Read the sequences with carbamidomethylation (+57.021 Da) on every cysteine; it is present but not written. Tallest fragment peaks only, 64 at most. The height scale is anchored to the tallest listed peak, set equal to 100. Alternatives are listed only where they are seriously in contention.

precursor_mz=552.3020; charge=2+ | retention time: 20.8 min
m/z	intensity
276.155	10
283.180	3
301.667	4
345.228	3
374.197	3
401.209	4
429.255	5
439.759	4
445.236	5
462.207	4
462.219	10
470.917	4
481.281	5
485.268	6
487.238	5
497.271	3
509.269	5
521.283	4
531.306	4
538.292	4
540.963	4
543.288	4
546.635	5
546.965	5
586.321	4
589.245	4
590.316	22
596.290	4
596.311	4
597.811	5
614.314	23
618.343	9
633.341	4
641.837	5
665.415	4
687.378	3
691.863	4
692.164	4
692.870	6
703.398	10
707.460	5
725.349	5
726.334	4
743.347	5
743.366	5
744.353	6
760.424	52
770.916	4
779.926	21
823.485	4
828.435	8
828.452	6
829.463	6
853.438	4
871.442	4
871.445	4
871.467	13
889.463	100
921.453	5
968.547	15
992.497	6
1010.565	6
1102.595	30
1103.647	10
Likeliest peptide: TIEGLKADEK 99%
Matched intensity: 42% | Backbone bonds with an ion: 6 of 9 | Observed mass: 1102.589 Da | Stretches of unproven order: T1-I2, A7-D8, E9-K10
Fragment ions:
y2 276.155
y4 462.219
y5 590.316
y6 703.398
y7 760.424
y8 889.463
y8^2+ 445.236
b4 401.209
b8 828.452
y8-18 871.445
parent-18^2+ 543.288
b8 iso1 829.463

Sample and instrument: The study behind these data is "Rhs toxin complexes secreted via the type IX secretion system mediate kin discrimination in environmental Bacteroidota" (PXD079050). Biological source: Chryseobacterium nematophagum. Sample details: material: culture supernatant (secreted proteins); genotype: wild type; time: overnight culture; extract: TCA precipitation. Proteins were digested with trypsin. Run on timsTOF HT.